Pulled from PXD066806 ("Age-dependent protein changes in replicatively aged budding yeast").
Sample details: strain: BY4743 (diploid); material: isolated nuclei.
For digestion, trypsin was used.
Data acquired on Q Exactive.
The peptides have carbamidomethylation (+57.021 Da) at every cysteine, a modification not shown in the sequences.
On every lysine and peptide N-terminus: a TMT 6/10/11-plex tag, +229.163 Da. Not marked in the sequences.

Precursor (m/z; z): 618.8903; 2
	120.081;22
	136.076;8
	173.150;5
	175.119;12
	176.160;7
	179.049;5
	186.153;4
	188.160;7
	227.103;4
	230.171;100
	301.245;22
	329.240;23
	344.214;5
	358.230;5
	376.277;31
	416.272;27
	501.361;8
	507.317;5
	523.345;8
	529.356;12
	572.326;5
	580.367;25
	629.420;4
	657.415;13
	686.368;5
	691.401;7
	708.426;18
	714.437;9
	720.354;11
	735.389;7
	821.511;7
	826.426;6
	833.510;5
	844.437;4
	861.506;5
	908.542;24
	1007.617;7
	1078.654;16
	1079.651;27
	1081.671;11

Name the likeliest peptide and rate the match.
VSIQGFK
Estimated probability: 0.99

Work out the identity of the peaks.
120.081 is Imm-F | 230.171 is tag ion | 301.245 is a1 | 329.240 is b1 | 376.277 is y1 | 416.272 is b2 | 501.361 is a3 | 523.345 is y2 | 529.356 is b3 | 580.367 is y3 | 629.420 is a4 | 657.415 is b4 | 691.401 is y4-NH3 | 708.426 is y4 | 714.437 is b5 | 821.511 is y5 | 833.510 is a6 | 861.506 is b6 | 908.542 is y6

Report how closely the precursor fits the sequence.
A theoretical m/z of 618.8895 puts the error at +1.4 ppm.

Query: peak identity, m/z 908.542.
m/z 908.542 is identified as y6, representing the last 6 residues (SIQGFK), charge 1+.

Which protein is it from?
Pyruvate kinase 1 (CDC19, P00549), residues 480 to 486 (other genes whose proteins hold it: 1).